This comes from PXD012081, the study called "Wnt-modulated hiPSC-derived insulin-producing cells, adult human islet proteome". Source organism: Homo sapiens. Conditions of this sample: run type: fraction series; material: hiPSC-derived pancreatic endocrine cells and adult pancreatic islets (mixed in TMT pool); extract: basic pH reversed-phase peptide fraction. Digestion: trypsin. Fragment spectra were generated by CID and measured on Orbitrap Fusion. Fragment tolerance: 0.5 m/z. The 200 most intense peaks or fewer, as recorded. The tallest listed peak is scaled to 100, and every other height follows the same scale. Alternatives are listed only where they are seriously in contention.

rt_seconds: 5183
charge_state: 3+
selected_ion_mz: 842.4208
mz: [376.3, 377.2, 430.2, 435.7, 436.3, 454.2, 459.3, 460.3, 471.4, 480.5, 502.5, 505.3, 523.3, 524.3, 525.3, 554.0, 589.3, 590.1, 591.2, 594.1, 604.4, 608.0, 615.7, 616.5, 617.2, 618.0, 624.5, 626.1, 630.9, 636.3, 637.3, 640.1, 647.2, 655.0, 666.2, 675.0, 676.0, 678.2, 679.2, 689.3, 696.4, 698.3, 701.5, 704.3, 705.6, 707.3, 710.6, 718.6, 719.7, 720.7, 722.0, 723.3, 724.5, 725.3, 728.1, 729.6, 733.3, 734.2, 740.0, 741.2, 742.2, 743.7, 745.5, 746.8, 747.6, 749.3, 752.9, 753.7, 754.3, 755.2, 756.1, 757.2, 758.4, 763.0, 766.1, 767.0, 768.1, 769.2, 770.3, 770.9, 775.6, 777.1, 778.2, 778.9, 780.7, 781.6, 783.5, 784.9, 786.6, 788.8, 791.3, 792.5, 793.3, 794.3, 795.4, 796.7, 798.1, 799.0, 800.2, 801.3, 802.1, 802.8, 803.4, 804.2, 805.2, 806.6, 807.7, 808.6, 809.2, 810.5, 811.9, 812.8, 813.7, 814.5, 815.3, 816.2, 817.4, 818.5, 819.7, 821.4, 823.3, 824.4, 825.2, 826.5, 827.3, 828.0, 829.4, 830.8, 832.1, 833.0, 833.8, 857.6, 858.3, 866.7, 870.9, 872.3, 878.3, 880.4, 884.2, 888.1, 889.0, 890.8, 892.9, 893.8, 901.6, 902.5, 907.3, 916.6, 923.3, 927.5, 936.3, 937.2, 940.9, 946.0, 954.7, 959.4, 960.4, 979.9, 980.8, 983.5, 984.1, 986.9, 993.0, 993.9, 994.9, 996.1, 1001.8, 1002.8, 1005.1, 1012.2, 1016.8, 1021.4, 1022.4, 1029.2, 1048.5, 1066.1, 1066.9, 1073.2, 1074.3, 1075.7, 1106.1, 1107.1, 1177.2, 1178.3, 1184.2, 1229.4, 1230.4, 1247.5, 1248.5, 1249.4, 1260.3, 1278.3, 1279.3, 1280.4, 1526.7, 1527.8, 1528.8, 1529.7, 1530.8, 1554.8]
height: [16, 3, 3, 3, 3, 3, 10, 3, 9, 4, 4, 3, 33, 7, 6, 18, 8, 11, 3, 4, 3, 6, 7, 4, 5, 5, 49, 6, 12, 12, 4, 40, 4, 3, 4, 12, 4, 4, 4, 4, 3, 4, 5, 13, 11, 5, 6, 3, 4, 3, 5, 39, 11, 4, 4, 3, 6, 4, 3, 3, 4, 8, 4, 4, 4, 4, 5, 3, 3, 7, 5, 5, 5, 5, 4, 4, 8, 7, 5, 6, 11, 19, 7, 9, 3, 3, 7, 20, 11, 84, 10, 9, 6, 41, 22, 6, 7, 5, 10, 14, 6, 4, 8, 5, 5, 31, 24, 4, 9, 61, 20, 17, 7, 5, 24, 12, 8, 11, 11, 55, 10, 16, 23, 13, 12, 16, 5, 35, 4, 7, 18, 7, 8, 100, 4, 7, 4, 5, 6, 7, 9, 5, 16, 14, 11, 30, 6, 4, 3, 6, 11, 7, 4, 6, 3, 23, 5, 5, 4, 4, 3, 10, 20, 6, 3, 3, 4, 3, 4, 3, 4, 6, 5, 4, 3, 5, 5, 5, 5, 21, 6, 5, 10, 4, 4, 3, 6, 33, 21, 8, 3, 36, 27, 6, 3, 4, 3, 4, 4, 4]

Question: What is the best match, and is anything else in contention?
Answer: [TMT6plex]-EAC[Carbamidomethyl]GGPSAM[Oxidation]ATPENLASLM[Oxidation]K[TMT6plex], probability 0.99

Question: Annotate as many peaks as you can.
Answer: 376.3 is y1 +K[TMT6plex], 523.3 is y2 +M[Oxidation], 636.3 is y3 +L, 723.3 is y4 +S, 794.3 is y5 +A, 1021.4 is y7 +NL, 1247.5 is y9 +PE, 624.5 is y9 2+, 675.0 is y10 2+ +T, 430.2 is b2 +[TMT6plex]-EA, 590.1 is b3 +C[Carbamidomethyl], 647.2 is b4 +G, 704.3 is b5 +G, 801.3 is b6 +P, 959.4 is b8 +SA, 1177.2 is b10 +M[Oxidation]A, 1278.3 is b11 +T, 640.1 is b11 2+, 866.7 is b15 2+, 892.9 is b16-H2O 2+, 936.3 is b17-H2O 2+, 993.0 is b18-H2O 2+, 377.2 is y1 isotope, 524.3 is y2 isotope, 591.2 is b3 isotope, 637.3 is y3 isotope, 724.5 is y4 isotope, 795.4 is y5 isotope, 802.1 is b6 isotope, 960.4 is b8 isotope, 1022.4 is y7 isotope, 1178.3 is b10 isotope, 1248.5 is y9 isotope, 1279.3 is b11 isotope